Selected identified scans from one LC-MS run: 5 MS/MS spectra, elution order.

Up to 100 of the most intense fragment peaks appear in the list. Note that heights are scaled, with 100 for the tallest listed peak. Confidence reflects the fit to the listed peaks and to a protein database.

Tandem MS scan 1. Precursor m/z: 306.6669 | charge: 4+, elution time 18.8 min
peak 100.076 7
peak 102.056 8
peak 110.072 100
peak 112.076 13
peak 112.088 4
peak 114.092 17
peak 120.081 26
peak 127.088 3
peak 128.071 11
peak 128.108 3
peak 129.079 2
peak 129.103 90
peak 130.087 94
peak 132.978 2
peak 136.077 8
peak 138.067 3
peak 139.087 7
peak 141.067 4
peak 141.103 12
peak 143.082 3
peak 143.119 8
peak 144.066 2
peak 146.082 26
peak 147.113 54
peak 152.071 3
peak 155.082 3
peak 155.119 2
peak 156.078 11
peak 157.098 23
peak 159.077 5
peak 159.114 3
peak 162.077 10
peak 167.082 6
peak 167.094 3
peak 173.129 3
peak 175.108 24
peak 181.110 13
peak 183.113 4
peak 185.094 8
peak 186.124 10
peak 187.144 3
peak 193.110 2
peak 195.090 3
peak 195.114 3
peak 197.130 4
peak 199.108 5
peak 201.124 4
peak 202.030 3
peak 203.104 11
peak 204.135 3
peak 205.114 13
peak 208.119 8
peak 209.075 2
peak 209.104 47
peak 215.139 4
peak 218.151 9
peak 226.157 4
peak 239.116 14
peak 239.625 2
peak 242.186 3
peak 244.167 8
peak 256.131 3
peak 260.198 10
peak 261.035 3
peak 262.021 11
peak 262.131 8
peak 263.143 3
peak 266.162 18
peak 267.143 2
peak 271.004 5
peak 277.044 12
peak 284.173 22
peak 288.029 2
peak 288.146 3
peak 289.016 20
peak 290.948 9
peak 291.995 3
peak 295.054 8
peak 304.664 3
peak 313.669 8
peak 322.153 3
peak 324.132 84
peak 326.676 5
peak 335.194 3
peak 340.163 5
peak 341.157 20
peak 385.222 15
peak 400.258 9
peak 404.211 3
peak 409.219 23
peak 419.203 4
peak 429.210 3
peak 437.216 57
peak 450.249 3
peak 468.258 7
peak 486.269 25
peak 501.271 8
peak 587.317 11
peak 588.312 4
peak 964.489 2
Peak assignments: imm H = 110.07; y3+++ = 129.08; y1-H2O = 129.10; y1-NH3 = 130.09; y1 = 147.11; internal-VT-CO = 173.13; internal-TT-CO = 175.11; a2 = 181.11; internal-VT-H2O = 183.11; internal-TT-H2O = 185.09; internal-VT = 201.12; internal-TT = 203.10; b2 = 209.10; internal-TH = 239.12; y2-H2O = 266.16; y2-NH3 = 267.14; y2 = 284.17; internal-TTH-H2O = 322.15; b3 = 324.13; internal-TTH = 340.16; y3 = 385.22; a4 = 409.22; b4-H2O = 419.20; b4 = 437.22; y4-H2O = 468.26; y4 = 486.27; y5 = 587.32
Peptide candidates:
1. HADIVTTTTHK (prob. 99%)
Theoretical neutral mass: 1222.6306 Da | Cleavages seen: 8 of 10 | Neutral mass: 1222.638 Da

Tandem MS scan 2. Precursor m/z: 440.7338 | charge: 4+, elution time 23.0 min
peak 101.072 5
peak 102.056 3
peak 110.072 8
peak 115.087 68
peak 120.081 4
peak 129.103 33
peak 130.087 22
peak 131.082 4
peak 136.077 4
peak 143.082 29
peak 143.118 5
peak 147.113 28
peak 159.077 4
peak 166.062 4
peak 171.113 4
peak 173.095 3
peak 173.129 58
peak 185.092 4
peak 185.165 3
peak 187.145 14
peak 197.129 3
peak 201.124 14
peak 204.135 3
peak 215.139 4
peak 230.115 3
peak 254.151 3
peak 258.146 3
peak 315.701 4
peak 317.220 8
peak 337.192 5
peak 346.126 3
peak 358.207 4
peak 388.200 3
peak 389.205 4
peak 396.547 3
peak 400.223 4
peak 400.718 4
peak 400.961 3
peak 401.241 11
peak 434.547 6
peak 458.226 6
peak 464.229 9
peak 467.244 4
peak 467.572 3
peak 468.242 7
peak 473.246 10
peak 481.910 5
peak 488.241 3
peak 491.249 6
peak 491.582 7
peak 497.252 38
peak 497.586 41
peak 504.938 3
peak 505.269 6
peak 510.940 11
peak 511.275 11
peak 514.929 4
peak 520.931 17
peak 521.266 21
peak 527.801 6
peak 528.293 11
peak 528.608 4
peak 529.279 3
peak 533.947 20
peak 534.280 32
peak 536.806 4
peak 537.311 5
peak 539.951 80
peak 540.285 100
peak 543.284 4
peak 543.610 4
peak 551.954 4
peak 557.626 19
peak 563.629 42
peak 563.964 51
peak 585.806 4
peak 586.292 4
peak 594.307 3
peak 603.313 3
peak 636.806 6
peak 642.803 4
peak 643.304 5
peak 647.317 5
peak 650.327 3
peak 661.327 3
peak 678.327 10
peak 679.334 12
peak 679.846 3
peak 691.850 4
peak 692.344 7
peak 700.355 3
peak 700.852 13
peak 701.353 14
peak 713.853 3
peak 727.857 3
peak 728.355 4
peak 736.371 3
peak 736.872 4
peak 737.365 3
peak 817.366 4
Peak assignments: imm E = 102.06; a2 = 115.09; y1-H2O = 129.10; y1-NH3 = 130.09; b2 = 143.08; y1 = 147.11; b3 = 230.12; y3 = 317.22; internal-TED = 346.13; y9+++ = 358.21; y10+++ = 396.55; y7++ = 401.24; y12+++ = 473.25; b13+++ = 481.91; y13+++ = 510.94; y13+++ iso1 = 511.28; y9-H2O++ = 527.80; y9-NH3++ = 528.29; y9++ = 536.81; y9++ iso1 = 537.31; y14+++ = 539.95; y14+++ iso1 = 540.29; y15+++ = 563.63; y15+++ iso1 = 563.96; y10-NH3++ = 585.81; y11-NH3++ = 650.33; y12-H2O++ = 700.36; y12-NH3++ = 700.85; y12-NH3++ iso1 = 701.35
Peptide candidates:
1. AASLTEDRDRGRDAVK (prob. 99%)
Theoretical neutral mass: 1758.8973 Da | Cleavages seen: 9 of 15 | Neutral mass: 1758.906 Da

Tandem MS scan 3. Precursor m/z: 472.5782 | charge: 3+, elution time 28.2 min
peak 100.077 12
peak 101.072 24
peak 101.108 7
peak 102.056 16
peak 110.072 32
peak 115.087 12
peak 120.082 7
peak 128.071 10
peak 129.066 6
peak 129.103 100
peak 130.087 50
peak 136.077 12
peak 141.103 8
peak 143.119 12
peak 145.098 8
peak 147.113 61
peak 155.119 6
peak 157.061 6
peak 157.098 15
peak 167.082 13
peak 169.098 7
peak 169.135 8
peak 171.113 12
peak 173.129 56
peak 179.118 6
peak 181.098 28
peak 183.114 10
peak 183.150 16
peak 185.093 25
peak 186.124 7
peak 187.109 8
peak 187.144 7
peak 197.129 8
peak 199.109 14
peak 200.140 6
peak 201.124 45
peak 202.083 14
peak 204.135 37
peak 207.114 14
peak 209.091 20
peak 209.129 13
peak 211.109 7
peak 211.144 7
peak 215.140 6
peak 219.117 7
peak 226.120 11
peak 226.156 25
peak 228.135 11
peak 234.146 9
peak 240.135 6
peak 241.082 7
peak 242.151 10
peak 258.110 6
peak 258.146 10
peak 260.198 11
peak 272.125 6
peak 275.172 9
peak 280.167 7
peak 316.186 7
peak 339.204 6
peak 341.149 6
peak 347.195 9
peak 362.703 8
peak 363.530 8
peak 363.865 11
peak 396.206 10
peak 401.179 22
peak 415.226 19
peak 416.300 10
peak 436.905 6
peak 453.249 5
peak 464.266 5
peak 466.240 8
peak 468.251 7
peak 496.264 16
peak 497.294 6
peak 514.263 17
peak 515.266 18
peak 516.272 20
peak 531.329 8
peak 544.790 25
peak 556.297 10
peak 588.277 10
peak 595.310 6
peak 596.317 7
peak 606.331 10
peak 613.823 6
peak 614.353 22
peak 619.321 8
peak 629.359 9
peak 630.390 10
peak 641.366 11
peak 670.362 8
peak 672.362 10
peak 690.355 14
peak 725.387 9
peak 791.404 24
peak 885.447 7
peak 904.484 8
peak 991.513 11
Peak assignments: imm K = 101.11; a1 = 102.06; y1-H2O = 129.10; y1-NH3 = 130.09; y1 = 147.11; y2-H2O = 186.12; y2-NH3 = 187.11; a2 = 199.11; y2 = 204.14; b2-H2O = 209.09; y11+++ = 363.53; y11+++ iso1 = 363.87; y8++ = 396.21; y10++ = 496.26; y11++ = 544.79; y12++ = 595.31; y6 = 619.32; y7 = 690.36; y8 = 791.40; y9 = 904.48; y10 = 991.51
Peptide candidates:
1. EPTPSLTASRGDGK (prob. 99%)
Theoretical neutral mass: 1414.7052 Da | Cleavages seen: 9 of 13 | Neutral mass: 1414.713 Da

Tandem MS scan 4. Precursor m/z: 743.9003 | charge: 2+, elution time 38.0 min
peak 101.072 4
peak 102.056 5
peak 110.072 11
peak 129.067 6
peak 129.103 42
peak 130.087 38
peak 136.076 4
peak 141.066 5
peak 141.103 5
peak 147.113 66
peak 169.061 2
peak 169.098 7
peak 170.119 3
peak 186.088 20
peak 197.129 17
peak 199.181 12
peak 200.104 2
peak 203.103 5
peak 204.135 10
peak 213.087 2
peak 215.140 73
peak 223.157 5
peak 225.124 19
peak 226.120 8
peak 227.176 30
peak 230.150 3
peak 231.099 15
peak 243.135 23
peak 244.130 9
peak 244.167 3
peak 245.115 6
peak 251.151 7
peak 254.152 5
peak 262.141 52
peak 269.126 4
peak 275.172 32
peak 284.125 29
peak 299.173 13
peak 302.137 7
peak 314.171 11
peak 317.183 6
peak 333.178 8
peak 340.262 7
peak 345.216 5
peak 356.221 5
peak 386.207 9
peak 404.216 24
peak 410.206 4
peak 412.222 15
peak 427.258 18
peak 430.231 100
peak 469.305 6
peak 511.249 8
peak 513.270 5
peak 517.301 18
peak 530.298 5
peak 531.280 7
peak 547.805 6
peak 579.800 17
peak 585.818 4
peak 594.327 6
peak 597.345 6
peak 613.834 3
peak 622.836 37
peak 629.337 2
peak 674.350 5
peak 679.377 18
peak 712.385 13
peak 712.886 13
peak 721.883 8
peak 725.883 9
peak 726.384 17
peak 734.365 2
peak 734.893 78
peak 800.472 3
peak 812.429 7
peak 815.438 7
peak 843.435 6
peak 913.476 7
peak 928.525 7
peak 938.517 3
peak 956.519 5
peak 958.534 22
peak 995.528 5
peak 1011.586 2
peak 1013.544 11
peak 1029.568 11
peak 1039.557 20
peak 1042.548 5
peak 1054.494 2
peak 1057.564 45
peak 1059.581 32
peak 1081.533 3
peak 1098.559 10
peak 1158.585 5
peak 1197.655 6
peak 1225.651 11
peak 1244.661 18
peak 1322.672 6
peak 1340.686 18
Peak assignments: imm Q = 101.07; a1 = 102.06; y1-H2O = 129.10; y1-NH3 = 130.09; internal-PA-CO = 141.10; y1 = 147.11; internal-PA = 169.10; internal-GQ = 186.09; a2 = 215.14; b2-H2O = 225.12; b2 = 243.14; y2-H2O = 244.13; y2-NH3 = 245.12; y2 = 262.14; internal-PAD = 284.13; internal-LGQ = 299.17; y3 = 333.18; b4-H2O = 410.21; y4-H2O = 412.22; y4 = 430.23; b5-H2O = 511.25; y5-H2O = 513.27; y10++ = 530.30; y5 = 531.28; y11++ = 594.33; y12-H2O++ = 613.83; y12++ = 622.84; y13++ = 679.38; p-H2O++ = 734.89; y7 = 800.47; a8 = 815.44; b8 = 843.44; a9 = 928.53; b9-H2O = 938.52; b9 = 956.52; y9 = 958.53; a10 = 1029.57; b10-H2O = 1039.56; y10-NH3 = 1042.55; b10 = 1057.56; y10 = 1059.58; b12 = 1225.65; y12 = 1244.66; b13-H2O = 1322.67; b13 = 1340.69
Peptide candidates:
1. ELGQTGTRLTPADK (prob. 99%)
Theoretical neutral mass: 1485.7787 Da | Cleavages seen: 12 of 13 | Neutral mass: 1485.786 Da

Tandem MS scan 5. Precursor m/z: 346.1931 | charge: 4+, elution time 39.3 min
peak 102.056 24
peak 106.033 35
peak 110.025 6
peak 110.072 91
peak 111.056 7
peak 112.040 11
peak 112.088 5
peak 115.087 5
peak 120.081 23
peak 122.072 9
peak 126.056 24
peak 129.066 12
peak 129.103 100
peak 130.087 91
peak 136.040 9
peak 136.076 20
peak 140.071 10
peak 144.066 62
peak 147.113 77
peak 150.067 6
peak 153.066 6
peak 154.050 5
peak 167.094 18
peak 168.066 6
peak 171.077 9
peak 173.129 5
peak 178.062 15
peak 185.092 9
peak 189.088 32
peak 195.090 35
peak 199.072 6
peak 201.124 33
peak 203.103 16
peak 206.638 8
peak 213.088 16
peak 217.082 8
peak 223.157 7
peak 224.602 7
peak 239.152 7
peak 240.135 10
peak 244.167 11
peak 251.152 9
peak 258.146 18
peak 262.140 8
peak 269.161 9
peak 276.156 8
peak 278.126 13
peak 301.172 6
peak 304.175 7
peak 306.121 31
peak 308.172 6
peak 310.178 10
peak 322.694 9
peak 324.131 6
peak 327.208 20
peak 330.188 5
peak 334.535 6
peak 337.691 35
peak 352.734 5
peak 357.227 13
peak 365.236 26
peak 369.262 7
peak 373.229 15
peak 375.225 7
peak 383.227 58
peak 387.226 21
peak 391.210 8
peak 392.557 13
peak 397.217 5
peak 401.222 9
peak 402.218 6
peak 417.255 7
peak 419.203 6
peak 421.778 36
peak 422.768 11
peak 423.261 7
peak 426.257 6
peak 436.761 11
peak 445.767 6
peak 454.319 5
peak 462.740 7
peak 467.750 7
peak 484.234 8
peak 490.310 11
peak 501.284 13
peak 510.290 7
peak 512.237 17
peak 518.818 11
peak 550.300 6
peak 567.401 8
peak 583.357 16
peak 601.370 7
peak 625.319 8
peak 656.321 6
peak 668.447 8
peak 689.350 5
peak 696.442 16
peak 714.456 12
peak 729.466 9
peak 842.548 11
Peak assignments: imm E = 102.06; imm H = 110.07; imm R-NH3 = 112.09; y1-H2O = 129.10; y1-NH3 = 130.09; y1 = 147.11; a2 = 189.09; b2-H2O = 199.07; b2 = 217.08; y2-H2O = 258.15; y2 = 276.16; internal-EGH-H2O = 306.12; internal-GHL = 308.17; internal-EGH = 324.13; y8+++ = 327.21; y6++ = 365.24; internal-LVR = 369.26; y3 = 375.23; y7++ = 421.78; internal-VRVV = 454.32; y8++ = 490.31; y9++ = 518.82; y6 = 729.47; y7 = 842.55
Peptide candidates:
1. DTEGHLVRVVEK (prob. 99%)
Theoretical neutral mass: 1380.7361 Da | Cleavages seen: 8 of 11 | Neutral mass: 1380.743 Da

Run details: Sample species: Homo sapiens. Conditions of this sample: method: Q Exactive, LC-MS/MS. Proteins were proteolysed with trypsin. Frag. method: HCD.